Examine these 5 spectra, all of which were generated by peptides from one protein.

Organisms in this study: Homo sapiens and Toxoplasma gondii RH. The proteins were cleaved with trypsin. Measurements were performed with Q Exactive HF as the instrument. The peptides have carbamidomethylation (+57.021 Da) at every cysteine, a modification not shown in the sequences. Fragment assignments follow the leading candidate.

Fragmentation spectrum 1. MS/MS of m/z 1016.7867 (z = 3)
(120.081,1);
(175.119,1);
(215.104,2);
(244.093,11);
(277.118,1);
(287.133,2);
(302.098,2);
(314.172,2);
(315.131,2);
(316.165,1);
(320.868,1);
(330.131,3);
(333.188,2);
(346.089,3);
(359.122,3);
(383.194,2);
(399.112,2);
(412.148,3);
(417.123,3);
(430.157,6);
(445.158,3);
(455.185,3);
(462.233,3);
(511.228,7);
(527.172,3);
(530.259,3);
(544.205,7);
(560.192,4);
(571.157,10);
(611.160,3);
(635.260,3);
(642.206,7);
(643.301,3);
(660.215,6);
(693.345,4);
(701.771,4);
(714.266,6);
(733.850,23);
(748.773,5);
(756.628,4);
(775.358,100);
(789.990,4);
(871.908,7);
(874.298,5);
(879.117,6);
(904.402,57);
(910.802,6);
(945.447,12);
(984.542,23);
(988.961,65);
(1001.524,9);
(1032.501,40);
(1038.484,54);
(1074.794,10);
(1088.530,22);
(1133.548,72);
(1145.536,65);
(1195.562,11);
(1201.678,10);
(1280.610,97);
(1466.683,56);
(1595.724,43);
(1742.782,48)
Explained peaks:
  120.081 immonium F
  175.119 y1
  215.104 int(DV)
  244.093 b3
  277.118 int(FE)
  287.133 y5-H2O^2
  302.098 int(DAD)
  314.172 int(VDV)
  315.131 b4
  316.165 y3-NH3
  330.131 int(DDV)
  333.188 y3
  346.089 int(DDD)
  359.122 int(GDAD)
  412.148 b5-H2O
  417.123 int(DADD)
  430.157 b5
  445.158 int(DDDV)
  462.233 y4
  527.172 b6-H2O
  642.206 b7-H2O
  660.215 b7
  733.850 y12^2
  775.358 y7
  871.908 y14^2
  874.298 b9
  904.402 y8
  945.447 y15^2
  988.961 y16^2
  1032.501 y9
  1038.484 y17^2
  1133.548 y10
  1145.536 y19^2
  1280.610 y11
  1466.683 y12
  1595.724 y13
  1742.782 y14
Suggested sequence: AGDADDDVDVVSFFEWFTKEPSEEASR (near certain)

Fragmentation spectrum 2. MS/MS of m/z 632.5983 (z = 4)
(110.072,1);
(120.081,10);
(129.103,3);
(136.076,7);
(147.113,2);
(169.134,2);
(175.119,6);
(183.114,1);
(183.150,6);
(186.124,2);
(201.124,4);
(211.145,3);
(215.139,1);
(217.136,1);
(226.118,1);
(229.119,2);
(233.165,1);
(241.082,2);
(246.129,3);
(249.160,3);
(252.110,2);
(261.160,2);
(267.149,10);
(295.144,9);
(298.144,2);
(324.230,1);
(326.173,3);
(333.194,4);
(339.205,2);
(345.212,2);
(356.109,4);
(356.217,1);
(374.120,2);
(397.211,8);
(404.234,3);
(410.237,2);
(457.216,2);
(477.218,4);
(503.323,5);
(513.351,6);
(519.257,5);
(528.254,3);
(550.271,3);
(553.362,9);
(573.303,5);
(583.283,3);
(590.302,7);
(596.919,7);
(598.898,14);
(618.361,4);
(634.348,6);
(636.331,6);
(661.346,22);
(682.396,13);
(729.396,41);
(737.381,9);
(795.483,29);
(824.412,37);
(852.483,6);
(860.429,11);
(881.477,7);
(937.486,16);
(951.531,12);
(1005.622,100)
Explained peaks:
  110.072 immonium H
  136.076 immonium Y
  175.119 y1
  183.150 int(IP-CO)
  201.124 int(VE-CO)
  211.145 int(IP)
  226.118 int(PQ)
  229.119 int(VE)
  252.110 b2
  324.230 int(IPI)
  326.173 int(DIP)
  333.194 y5-NH3^2
  339.205 int(PQL)
  356.109 int(EED-H2O)
  356.217 int(ILE)
  374.120 int(EED)
  477.218 b4
  503.323 y8^2
  553.362 y4
  573.303 int(PQLAY)
  590.302 b5
  661.346 b6
  682.396 y5
  795.483 y6
  824.412 b7
  852.483 y14^2
  937.486 b8
  1005.622 y8
Suggested sequence: NHPQLAYLVEEDIPILEHLKR (near certain)

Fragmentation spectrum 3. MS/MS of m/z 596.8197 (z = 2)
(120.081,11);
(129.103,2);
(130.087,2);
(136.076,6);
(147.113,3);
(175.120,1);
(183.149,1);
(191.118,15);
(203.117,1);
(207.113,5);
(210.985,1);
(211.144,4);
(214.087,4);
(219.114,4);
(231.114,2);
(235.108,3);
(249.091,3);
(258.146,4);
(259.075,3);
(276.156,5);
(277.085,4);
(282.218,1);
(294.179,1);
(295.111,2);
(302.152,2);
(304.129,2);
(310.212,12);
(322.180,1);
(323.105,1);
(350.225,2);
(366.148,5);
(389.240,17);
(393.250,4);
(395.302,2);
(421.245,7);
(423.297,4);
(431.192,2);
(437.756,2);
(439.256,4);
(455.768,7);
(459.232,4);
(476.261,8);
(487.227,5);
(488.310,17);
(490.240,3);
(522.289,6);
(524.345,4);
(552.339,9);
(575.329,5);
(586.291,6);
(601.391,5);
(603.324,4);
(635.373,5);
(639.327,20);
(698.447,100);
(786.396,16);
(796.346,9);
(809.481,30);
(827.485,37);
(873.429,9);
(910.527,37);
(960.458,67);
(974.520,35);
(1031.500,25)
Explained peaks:
  120.081 immonium F
  129.103 y1-H2O
  130.087 y1-NH3
  147.113 y1
  183.149 int(PL-CO)
  191.118 a2
  211.144 int(PL)
  219.114 b2
  249.091 int(M[+15.9949]E-CO)
  258.146 y2-H2O
  259.075 int(M[+15.9949]E-H2O)
  276.156 y2
  277.085 int(M[+15.9949]E)
  295.111 int(FM[+15.9949])
  302.152 b3-CH4SO
  310.212 int(PLV)
  366.148 b3
  389.240 y3
  423.297 int(PLVL)
  431.192 b4-CH4SO
  439.256 int(EPLV)
  488.310 y4
  552.339 int(PLVLE)
  601.391 y5
  698.447 y6
  786.396 b7-H2O
  809.481 y7-H2O
  827.485 y7
  910.527 y8-CH4SO
  974.520 y8
Suggested sequence: AFM[+15.9949]EPLVLEK (near certain)
Another precursor seems to contribute: YASSFYGPFR, charge 2, m/z 597.78; its peaks: y1 175.120, b2 235.108, y4 476.261, y5 639.327, y7 873.429, y8 960.458, y9 1031.500

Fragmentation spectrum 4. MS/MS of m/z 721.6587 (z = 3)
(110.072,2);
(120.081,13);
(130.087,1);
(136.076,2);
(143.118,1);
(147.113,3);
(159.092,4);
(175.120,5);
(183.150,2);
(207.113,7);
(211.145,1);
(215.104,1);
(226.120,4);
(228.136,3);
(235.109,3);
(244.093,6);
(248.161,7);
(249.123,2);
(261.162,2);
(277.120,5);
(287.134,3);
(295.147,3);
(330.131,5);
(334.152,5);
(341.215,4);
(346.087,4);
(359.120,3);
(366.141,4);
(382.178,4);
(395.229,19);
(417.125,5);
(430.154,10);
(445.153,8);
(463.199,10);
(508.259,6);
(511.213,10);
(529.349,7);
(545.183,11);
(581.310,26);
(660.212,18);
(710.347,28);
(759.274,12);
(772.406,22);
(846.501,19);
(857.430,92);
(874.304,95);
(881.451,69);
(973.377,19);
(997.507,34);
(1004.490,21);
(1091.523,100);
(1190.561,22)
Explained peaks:
  120.081 immonium F
  130.087 y1-NH3
  147.113 y1
  159.092 immonium W
  207.113 int(SF-CO)
  215.104 int(DV)
  235.109 int(SF)
  244.093 b3
  248.161 y2
  249.123 int(FT)
  277.120 int(FE)
  295.147 int(FF)
  330.131 int(DDV)
  346.087 int(DDD)
  359.120 int(GDAD)
  382.178 int(SFF)
  395.229 y3
  417.125 int(DADD)
  430.154 b5
  463.199 int(FEW)
  545.183 b6
  581.310 y4
  660.212 b7
  710.347 y5
  759.274 b8
  857.430 y6
  874.304 b9
  973.377 b10
  1004.490 y7
  1091.523 y8
Suggested sequence: AGDADDDVDVVSFFEWFTK (near certain)

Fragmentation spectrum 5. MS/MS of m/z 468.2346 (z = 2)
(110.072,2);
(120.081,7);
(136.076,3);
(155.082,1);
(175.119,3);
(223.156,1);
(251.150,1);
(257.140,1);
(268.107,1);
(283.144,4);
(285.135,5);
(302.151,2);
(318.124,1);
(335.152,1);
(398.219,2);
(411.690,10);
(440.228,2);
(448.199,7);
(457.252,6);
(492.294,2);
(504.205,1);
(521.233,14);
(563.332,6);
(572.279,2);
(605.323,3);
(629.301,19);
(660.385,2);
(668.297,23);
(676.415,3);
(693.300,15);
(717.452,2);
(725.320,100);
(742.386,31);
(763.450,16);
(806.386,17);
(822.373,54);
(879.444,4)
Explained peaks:
  120.081 immonium F
  155.082 int(PG)
  175.119 y1
  302.151 int(PGF)
  318.124 y2-NH3
  335.152 y2
  411.690 y6^2
  504.205 y3-NH3
  521.233 y3
  668.297 y4
  725.320 y5
  822.373 y6
Suggested sequence: IPGFWCR (near certain)

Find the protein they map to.
Nucleosome assembly domain-containing protein (BN1205_082390, B9PTY1, Toxoplasma gondii).

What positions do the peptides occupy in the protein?
IPGFWCR (94-100), NHPQLAYLVEEDIPILEHLKR (104-124), AFMEPLVLEK (149-158), AGDADDDVDVVSFFEWFTK (194-212), AGDADDDVDVVSFFEWFTKEPSEEASR (194-220).

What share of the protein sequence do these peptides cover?
The peptides cover 65 of the 281 residues, i.e. 23%.